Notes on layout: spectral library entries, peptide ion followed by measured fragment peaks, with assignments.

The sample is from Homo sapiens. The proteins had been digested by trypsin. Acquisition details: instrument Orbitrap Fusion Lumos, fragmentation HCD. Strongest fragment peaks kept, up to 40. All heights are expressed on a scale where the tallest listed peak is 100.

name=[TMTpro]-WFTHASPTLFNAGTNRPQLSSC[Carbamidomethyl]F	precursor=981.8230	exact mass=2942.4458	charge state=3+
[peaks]
moz=110.071 i=49 assignment=immonium H
moz=120.081 i=10 assignment=immonium F
moz=178.408 i=81
moz=294.181 i=10
moz=326.116 i=19 assignment=y2
moz=416.725 i=9
moz=424.740 i=33
moz=429.733 i=21 assignment=b4-18^2
moz=438.738 i=73 assignment=b4^2
moz=460.259 i=10
moz=474.256 i=60 assignment=b5^2
moz=491.294 i=21 assignment=b1
moz=503.775 i=11
moz=508.767 i=27 assignment=b6-18^2
moz=517.772 i=100 assignment=b6^2
moz=594.809 i=10
moz=607.818 i=51 assignment=b8-18^2
moz=616.823 i=24 assignment=b8^2
moz=638.362 i=33 assignment=b2
moz=659.367 i=11
moz=659.869 i=13
moz=664.360 i=14 assignment=b9-18^2
moz=673.364 i=14 assignment=b9^2
moz=721.399 i=18 assignment=b3-18
moz=739.410 i=77 assignment=b3
moz=804.421 i=11
moz=838.376 i=11 assignment=y7
moz=848.474 i=10 assignment=a4
moz=876.469 i=33 assignment=b4
moz=947.506 i=32 assignment=b5
moz=1016.527 i=10 assignment=b6-18
moz=1034.538 i=38 assignment=b6
moz=1108.521 i=10 assignment=y9
moz=1209.566 i=10 assignment=y10
moz=1266.589 i=50 assignment=y11
moz=1337.625 i=32 assignment=y12
moz=1451.669 i=42 assignment=y13
moz=1598.737 i=36 assignment=y14
moz=1711.818 i=9 assignment=y15
moz=1909.918 i=12 assignment=y17
How sure: very strong, 99%

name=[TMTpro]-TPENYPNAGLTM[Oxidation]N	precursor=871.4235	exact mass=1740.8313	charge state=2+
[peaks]
moz=136.076 i=5 assignment=immonium Y
moz=151.063 i=5
moz=167.081 i=3
moz=178.408 i=100
moz=212.102 i=6 assignment=internal PN
moz=214.053 i=7
moz=216.098 i=6 assignment=y2-64
moz=249.090 i=18 assignment=internal TM[Oxidation]
moz=262.085 i=4 assignment=y2-18
moz=263.069 i=3 assignment=y2-17
moz=280.096 i=26 assignment=y2
moz=283.140 i=6 assignment=internal PNA
moz=299.134 i=4
moz=317.145 i=6 assignment=y3-64
moz=323.135 i=4 assignment=internal PEN-18
moz=340.161 i=7 assignment=internal PNAG
moz=341.145 i=4 assignment=internal PEN
moz=362.235 i=4
moz=363.133 i=3 assignment=y3-18
moz=378.267 i=4 assignment=a1
moz=381.143 i=21 assignment=y3
moz=406.262 i=43 assignment=b1
moz=453.245 i=3 assignment=internal PNAGL
moz=536.282 i=4
moz=596.301 i=8
moz=632.357 i=12 assignment=b3
moz=718.404 i=3 assignment=a4
moz=746.400 i=35 assignment=b4
moz=769.383 i=4 assignment=y8-64
moz=807.447 i=23
moz=833.381 i=6 assignment=y8
moz=839.445 i=16
moz=881.468 i=21 assignment=a5
moz=891.452 i=4 assignment=b5-18
moz=909.463 i=69 assignment=b5
moz=1120.557 i=9 assignment=b7
moz=1191.595 i=7 assignment=b8
moz=1248.616 i=9 assignment=b9
moz=1333.704 i=4 assignment=a10
moz=1361.700 i=4 assignment=b10
How sure: very strong, 99%

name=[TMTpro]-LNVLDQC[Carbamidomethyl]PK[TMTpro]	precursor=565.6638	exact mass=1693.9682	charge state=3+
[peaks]
moz=116.017 i=2
moz=178.404 i=9
moz=178.411 i=7
moz=184.071 i=2
moz=226.082 i=4
moz=227.066 i=2
moz=229.118 i=5 assignment=internal LD
moz=230.170 i=4
moz=233.180 i=2
moz=244.093 i=12 assignment=internal DQ
moz=261.119 i=2
moz=274.690 i=21 assignment=y2^2
moz=289.096 i=3 assignment=internal QC[Carbamidomethyl]
moz=293.698 i=2
moz=305.214 i=8 assignment=intact tag
moz=345.700 i=2
moz=350.240 i=2
moz=354.705 i=3 assignment=y3^2
moz=357.177 i=2 assignment=internal LDQ
moz=388.288 i=5
moz=390.304 i=3 assignment=a1
moz=404.123 i=2 assignment=internal DQC[Carbamidomethyl]
moz=418.299 i=12 assignment=b1
moz=451.320 i=27 assignment=y1
moz=504.347 i=2 assignment=a2
moz=508.341 i=2
moz=532.341 i=54 assignment=b2
moz=547.370 i=2
moz=548.373 i=100 assignment=y2
moz=574.309 i=2
moz=603.415 i=13 assignment=a3
moz=631.410 i=71 assignment=b3
moz=708.403 i=7 assignment=y3
moz=716.499 i=2 assignment=a4
moz=744.494 i=19 assignment=b4
moz=819.436 i=3 assignment=y4-17
moz=859.520 i=23 assignment=b5
moz=876.547 i=3
moz=959.584 i=2 assignment=a6
moz=987.579 i=8 assignment=b6
How sure: very strong, 99%

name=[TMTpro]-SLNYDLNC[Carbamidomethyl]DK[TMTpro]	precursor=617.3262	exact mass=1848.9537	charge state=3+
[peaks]
moz=136.075 i=40 assignment=immonium Y
moz=175.118 i=13
moz=178.402 i=5
moz=178.409 i=36
moz=201.123 i=8
moz=228.134 i=5 assignment=internal LN
moz=230.169 i=9
moz=279.097 i=10 assignment=internal YD
moz=286.164 i=6
moz=305.214 i=15 assignment=intact tag
moz=363.692 i=7 assignment=y3^2
moz=368.221 i=15
moz=388.288 i=13
moz=392.246 i=25 assignment=b1
moz=400.218 i=5
moz=403.740 i=12
moz=450.316 i=5
moz=451.320 i=100 assignment=y1
moz=468.278 i=14
moz=505.330 i=24 assignment=b2
moz=550.388 i=19
moz=566.347 i=41 assignment=y2
moz=581.362 i=19
moz=591.379 i=5 assignment=a3
moz=599.350 i=5
moz=619.373 i=76 assignment=b3
moz=637.420 i=12
moz=652.399 i=27
moz=724.452 i=8
moz=726.378 i=28 assignment=y3
moz=735.436 i=17
moz=753.447 i=18
moz=782.437 i=10 assignment=b4
moz=823.394 i=17 assignment=y4-17
moz=824.484 i=11
moz=840.420 i=18 assignment=y4
moz=880.440 i=5 assignment=b5-17
moz=897.464 i=91 assignment=b5
moz=1010.547 i=13 assignment=b6
moz=1124.592 i=5 assignment=b7
How sure: very strong, 99%

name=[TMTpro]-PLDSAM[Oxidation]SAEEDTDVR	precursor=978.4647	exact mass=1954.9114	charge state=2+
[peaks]
moz=175.119 i=8 assignment=y1
moz=178.408 i=54
moz=230.170 i=4
moz=274.187 i=50 assignment=y2
moz=305.214 i=5 assignment=intact tag
moz=487.356 i=3 assignment=a2
moz=490.261 i=14 assignment=y4
moz=515.351 i=5 assignment=b2
moz=605.288 i=3 assignment=y5
moz=630.378 i=16 assignment=b3
moz=717.409 i=4 assignment=b4
moz=734.330 i=5 assignment=y6
moz=788.446 i=6 assignment=b5
moz=871.483 i=3 assignment=b6-64
moz=924.449 i=3
moz=934.408 i=4 assignment=y8
moz=935.482 i=2 assignment=b6
moz=937.456 i=4
moz=946.462 i=100 assignment=precursor-64^2
moz=969.456 i=4 assignment=precursor-18^2
moz=970.949 i=4
moz=1021.440 i=5 assignment=y9
moz=1029.408 i=4
moz=1104.477 i=3 assignment=y10-64
moz=1149.496 i=2
moz=1158.594 i=3 assignment=b9-64
moz=1175.513 i=3 assignment=y11-64
moz=1262.546 i=20 assignment=y12-64
moz=1326.542 i=4 assignment=y12
moz=1377.572 i=5 assignment=y13-64
moz=1402.665 i=3 assignment=b11-64
moz=1466.661 i=2 assignment=b11
moz=1587.709 i=3
moz=1618.736 i=6 assignment=b13-64
moz=1662.751 i=2
moz=1682.734 i=2 assignment=b13
moz=1730.777 i=6
moz=1734.789 i=3
moz=1735.793 i=4
moz=1736.797 i=5
How sure: very strong, 99%

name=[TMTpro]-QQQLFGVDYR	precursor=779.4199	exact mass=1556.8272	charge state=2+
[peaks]
moz=149.473 i=8
moz=149.483 i=9
moz=149.488 i=10
moz=149.493 i=8
moz=149.498 i=12
moz=149.503 i=8
moz=149.508 i=18
moz=149.513 i=19
moz=149.518 i=28
moz=149.523 i=36
moz=149.528 i=28
moz=149.533 i=75
moz=149.539 i=94
moz=149.544 i=48
moz=149.549 i=31
moz=149.554 i=37
moz=149.559 i=21
moz=149.564 i=21
moz=149.569 i=12
moz=149.574 i=10
moz=149.579 i=11
moz=149.584 i=8
moz=149.589 i=12
moz=149.599 i=8
moz=175.119 i=15 assignment=y1
moz=178.410 i=39
moz=230.170 i=8
moz=305.214 i=10 assignment=intact tag
moz=338.182 i=100 assignment=y2
moz=433.273 i=12 assignment=b1
moz=451.320 i=10
moz=689.390 i=12 assignment=b3
moz=802.475 i=11 assignment=b4
moz=1220.660 i=18 assignment=b8
moz=1395.703 i=7
moz=1396.699 i=19
moz=1397.700 i=23
moz=1400.710 i=14
moz=1401.714 i=19
moz=1402.717 i=28
How sure: very strong, 99%